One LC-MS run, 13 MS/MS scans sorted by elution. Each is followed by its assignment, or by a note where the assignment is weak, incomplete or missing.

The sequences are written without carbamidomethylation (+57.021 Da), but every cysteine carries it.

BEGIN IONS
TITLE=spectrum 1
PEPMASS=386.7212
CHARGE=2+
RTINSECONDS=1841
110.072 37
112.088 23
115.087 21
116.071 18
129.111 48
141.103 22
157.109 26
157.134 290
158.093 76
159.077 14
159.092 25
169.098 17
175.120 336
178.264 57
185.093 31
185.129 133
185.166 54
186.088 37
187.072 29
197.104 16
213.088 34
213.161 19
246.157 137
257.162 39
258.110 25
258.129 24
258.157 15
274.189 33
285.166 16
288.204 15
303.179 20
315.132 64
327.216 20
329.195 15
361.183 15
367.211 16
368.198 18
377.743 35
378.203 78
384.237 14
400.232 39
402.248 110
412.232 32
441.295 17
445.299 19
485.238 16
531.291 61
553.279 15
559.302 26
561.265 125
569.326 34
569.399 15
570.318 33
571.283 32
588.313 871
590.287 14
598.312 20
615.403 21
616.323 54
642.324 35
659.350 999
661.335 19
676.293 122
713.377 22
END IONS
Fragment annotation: 659.350 (y6) | 588.313 (y5) | 175.120 (y1) | 157.134 (a2) | 185.129 (b2) | 402.248 (y3) | 158.093 (y1-NH3) | 315.132 (int(GEQ)) | 531.291 (y4) | 257.162 (y2-NH3) | 642.324 (y6-NH3) | 274.189 (y2) | 571.283 (y5-NH3) | 187.072 (int(GE)) | 157.109 (y1-H2O) | 258.110 (int(EQ)) | 112.088 (R-NH3 immonium) | 159.077 (int(GE-CO)) | 384.237 (y3-H2O)
Shortlist:
1. IAGEQVR: very high
Modifications: none; Formula: C32H57N11O11; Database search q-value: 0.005; Taxon: Rhizobium etli; Stretches of unproven order: none

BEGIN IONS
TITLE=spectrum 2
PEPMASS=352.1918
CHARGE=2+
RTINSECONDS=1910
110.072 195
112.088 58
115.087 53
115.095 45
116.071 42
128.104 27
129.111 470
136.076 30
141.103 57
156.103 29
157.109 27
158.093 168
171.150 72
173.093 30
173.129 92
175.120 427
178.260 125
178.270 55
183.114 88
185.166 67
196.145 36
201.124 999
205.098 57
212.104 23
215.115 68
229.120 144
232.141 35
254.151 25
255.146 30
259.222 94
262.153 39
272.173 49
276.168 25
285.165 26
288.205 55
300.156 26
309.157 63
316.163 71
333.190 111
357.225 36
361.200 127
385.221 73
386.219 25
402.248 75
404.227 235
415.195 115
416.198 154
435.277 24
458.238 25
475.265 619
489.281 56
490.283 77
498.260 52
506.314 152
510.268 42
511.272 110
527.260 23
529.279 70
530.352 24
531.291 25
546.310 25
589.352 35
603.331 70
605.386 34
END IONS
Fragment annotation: 201.124 (a2) | 475.265 (y5) | 175.120 (y1) | 404.227 (y4) | 158.093 (y1-NH3) | 229.120 (b2) | 333.190 (y3) | 316.163 (y3-NH3) | 215.115 (y2-NH3) | 112.088 (R-NH3 immonium) | 232.141 (y2) | 173.093 (int(AT)) | 157.109 (y1-H2O) | 300.156 (b3) | 386.219 (y4-H2O) | 458.238 (y5-NH3)
Shortlist:
1. DLAATGR: moderate

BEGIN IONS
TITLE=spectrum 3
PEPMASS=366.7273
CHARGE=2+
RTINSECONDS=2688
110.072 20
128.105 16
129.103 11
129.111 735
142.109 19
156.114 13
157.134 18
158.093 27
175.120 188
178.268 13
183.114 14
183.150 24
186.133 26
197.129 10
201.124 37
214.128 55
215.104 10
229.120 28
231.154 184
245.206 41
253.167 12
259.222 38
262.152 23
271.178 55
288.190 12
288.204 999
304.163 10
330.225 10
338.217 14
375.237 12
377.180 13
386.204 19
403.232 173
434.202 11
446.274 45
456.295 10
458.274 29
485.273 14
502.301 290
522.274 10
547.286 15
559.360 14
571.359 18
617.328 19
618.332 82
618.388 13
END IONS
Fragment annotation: nothing assigned
Shortlist: unassigned

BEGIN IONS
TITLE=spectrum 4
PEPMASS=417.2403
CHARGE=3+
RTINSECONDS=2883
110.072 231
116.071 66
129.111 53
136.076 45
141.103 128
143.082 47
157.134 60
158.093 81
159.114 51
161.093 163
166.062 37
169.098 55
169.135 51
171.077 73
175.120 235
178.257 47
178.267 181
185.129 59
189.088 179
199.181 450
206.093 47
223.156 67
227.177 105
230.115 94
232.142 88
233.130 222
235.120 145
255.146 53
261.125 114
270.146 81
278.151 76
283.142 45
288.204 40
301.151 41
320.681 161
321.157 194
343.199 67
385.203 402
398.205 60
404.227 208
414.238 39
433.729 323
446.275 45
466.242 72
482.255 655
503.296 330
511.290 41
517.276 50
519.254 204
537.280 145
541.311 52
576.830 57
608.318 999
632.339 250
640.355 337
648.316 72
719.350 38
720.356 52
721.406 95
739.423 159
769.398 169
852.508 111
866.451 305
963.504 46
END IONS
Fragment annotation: nothing assigned
Shortlist: unidentified
Several fragments fit a peptide of similar m/z: TSVPPHIDAGTR (3+), giving 175.120 (y1) | 189.088 (b2) | 404.227 (y4) | 519.254 (y5) | 632.339 (y6) | 769.398 (y7) | 866.451 (y8) | 963.504 (y9)

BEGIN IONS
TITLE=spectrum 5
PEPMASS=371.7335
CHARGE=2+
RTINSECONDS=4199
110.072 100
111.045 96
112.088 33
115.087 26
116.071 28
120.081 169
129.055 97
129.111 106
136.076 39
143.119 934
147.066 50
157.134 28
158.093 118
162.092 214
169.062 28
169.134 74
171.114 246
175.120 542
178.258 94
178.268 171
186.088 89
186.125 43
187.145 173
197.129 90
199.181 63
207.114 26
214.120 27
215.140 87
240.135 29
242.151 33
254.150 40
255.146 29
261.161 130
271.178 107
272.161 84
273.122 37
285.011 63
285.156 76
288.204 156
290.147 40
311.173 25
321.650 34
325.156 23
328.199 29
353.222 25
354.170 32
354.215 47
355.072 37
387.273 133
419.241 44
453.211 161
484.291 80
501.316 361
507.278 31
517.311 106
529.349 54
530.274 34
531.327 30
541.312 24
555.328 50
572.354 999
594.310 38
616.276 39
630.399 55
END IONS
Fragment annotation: 572.354 (y5) | 143.119 (a2) | 175.120 (y1) | 501.316 (y4) | 171.114 (b2) | 288.204 (y2) | 387.273 (y3) | 158.093 (y1-NH3) | 271.178 (y2-NH3) | 186.088 (int(AN)) | 484.291 (y4-NH3) | 285.156 (int(ANV)) | 555.328 (y5-NH3) | 186.125 (int(NV-CO)) | 242.151 (b3) | 112.088 (R-NH3 immonium) | 214.120 (int(NV))
Shortlist:
1. GLANVLR: moderate

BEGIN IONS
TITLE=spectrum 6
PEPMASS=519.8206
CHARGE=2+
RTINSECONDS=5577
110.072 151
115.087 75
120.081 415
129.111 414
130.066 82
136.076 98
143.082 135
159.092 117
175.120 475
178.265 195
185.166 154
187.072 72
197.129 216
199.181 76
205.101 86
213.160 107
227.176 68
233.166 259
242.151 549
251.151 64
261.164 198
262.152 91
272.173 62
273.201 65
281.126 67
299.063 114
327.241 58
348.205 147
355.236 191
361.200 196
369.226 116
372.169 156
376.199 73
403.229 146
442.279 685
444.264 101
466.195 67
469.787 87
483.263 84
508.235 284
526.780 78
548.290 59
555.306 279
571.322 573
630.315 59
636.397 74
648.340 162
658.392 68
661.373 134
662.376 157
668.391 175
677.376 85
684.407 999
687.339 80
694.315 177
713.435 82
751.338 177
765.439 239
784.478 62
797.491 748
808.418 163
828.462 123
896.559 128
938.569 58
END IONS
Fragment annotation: 684.407 (y6) | 571.322 (y5) | 242.151 (int(AAV)) | 175.120 (y1) | 355.236 (b4) | 403.229 (y3) | 327.241 (a4)
Shortlist:
1. IAAVLPADLR: low

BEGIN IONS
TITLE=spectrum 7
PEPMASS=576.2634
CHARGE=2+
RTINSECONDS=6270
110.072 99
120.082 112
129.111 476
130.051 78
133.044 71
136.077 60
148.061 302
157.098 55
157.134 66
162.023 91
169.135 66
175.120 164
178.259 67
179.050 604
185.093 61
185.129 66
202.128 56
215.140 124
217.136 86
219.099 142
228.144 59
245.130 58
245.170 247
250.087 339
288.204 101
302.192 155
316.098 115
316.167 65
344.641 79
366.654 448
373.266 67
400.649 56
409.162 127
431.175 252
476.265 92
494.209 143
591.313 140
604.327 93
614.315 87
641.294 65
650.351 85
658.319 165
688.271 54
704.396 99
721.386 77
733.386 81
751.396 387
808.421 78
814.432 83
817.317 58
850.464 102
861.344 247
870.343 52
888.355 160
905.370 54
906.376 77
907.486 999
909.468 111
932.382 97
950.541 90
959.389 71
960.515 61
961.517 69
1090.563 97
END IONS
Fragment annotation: nothing assigned
Shortlist: no confident match

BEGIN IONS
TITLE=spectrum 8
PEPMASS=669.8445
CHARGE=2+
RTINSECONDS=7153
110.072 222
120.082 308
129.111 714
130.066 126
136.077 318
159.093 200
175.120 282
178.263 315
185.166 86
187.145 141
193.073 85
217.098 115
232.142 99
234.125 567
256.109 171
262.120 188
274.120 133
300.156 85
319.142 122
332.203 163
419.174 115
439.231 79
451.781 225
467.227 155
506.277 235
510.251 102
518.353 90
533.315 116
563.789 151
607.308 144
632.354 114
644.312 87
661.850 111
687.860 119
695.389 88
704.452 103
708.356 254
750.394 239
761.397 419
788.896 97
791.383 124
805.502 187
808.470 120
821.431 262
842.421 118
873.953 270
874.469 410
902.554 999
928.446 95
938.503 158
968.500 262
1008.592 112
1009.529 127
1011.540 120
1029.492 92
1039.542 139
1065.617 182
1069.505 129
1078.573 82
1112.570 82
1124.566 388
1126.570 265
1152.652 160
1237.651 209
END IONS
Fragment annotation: 136.077 (Y immonium) | 120.082 (F immonium) | 175.120 (y1) | 968.500 (y9) | 821.431 (y8) | 750.394 (y7) | 1039.542 (y10) | 232.142 (y2) | 300.156 (b3)
Shortlist:
1. EGLAFAGNAYIGR: moderate

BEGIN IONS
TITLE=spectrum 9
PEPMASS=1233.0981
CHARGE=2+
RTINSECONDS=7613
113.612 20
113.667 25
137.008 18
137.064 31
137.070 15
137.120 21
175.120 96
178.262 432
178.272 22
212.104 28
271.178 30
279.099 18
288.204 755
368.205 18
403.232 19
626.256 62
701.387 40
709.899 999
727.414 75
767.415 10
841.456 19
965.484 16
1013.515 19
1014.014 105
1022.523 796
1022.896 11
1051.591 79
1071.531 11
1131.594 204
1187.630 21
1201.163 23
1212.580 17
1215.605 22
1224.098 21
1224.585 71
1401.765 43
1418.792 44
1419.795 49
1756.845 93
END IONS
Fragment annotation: 709.899 (y12²⁺) | 1022.523 (y18²⁺) | 288.204 (y2) | 1014.014 (y18-NH3²⁺) | 175.120 (y1) | 1051.591 (y9) | 727.414 (y6) | 1224.585 (parent-NH3²⁺) | 626.256 (int(PNNAND)) | 1419.795 (y12 iso1) | 1418.792 (y12) | 1401.765 (y12-NH3) | 701.387 (y12-NH3²⁺) | 271.178 (y2-NH3) | 212.104 (int(PN)) | 1224.098 (parent-H2O²⁺) | 841.456 (y7) | 1013.515 (y18-H2O²⁺) | 403.232 (y3) | 279.099 (int(YD)) | 368.205 (int(PNR)) | 965.484 (y17-NH3²⁺) | 1071.531 (y19-NH3²⁺) | 767.415 (y13²⁺)
Shortlist:
1. [Acetyl]-TYDPNNANDPNRPLNPNLDLR: high
Modifications: acetylation on the N-terminus; Formula: C104H161N33O37; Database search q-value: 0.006; Stretches of unproven order: T1-D3, P4-N8, P10-R12, P13-L14, P16-L18

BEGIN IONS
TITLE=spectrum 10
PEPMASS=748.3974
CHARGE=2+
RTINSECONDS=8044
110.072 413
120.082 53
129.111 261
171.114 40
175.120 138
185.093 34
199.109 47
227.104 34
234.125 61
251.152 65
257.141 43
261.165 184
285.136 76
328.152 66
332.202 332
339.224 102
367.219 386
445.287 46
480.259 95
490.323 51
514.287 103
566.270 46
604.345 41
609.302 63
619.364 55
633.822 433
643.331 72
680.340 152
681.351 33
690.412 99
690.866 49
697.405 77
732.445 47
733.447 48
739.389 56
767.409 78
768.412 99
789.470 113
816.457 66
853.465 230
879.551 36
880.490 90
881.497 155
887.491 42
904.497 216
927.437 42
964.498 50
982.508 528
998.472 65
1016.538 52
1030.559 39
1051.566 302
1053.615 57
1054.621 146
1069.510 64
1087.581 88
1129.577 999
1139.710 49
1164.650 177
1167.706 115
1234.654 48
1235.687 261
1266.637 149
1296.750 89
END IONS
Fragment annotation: nothing assigned
Shortlist: not identified

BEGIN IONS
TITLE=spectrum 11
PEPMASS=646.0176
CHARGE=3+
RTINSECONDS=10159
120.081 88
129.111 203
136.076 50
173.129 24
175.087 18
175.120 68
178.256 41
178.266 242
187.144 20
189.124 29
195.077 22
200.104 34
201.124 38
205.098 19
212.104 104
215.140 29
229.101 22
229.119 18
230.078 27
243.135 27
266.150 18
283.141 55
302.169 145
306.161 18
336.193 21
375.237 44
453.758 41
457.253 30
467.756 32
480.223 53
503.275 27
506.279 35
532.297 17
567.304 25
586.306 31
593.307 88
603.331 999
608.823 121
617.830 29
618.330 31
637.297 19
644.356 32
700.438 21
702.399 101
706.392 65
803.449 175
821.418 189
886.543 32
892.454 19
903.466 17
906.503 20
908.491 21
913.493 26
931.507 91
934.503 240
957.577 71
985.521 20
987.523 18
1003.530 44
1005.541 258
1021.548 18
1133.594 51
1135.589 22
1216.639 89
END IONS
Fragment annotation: nothing assigned
Shortlist: unassigned

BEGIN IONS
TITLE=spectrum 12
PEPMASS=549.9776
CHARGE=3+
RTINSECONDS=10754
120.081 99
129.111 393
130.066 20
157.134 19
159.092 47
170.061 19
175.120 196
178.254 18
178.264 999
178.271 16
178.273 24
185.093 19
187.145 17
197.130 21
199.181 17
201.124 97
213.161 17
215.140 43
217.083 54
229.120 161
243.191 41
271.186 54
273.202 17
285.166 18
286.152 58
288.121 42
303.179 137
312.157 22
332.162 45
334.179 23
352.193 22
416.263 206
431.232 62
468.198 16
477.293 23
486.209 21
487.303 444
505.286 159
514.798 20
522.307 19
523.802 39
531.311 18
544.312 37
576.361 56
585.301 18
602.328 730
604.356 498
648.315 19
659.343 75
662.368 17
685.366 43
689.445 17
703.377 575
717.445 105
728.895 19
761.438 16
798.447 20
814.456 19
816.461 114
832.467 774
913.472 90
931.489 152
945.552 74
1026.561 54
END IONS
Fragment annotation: nothing assigned
Shortlist: no confident match

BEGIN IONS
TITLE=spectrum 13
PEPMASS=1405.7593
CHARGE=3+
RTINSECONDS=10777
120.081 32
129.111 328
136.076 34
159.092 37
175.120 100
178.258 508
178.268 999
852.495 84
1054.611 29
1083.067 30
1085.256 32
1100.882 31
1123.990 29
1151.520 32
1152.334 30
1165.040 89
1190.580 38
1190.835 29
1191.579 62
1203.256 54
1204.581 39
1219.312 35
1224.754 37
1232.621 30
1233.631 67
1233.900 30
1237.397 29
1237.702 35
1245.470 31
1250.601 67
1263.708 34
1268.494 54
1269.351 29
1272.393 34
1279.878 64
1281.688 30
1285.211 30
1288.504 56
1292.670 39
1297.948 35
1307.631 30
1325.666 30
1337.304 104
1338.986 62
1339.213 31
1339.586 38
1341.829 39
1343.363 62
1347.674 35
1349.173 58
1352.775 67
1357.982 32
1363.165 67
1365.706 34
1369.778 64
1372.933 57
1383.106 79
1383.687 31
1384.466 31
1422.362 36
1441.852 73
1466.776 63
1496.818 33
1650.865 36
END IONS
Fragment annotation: nothing assigned
Shortlist: unknown

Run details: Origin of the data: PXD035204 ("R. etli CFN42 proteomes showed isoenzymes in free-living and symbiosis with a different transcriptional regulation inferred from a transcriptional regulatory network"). Organism of origin: Rhizobium etli CFN 42. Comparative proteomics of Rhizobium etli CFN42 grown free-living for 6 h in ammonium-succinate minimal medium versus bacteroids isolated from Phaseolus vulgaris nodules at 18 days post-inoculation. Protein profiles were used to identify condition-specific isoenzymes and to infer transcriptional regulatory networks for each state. Conditions of this sample: strain: CFN42; material: bacteroids from root nodules; setting: symbiosis with Phaseolus vulgaris; time: 18 days post-inoculation. Protein digestion was performed with trypsin. Mass spectrometer: LTQ. Fragmentation method: HCD.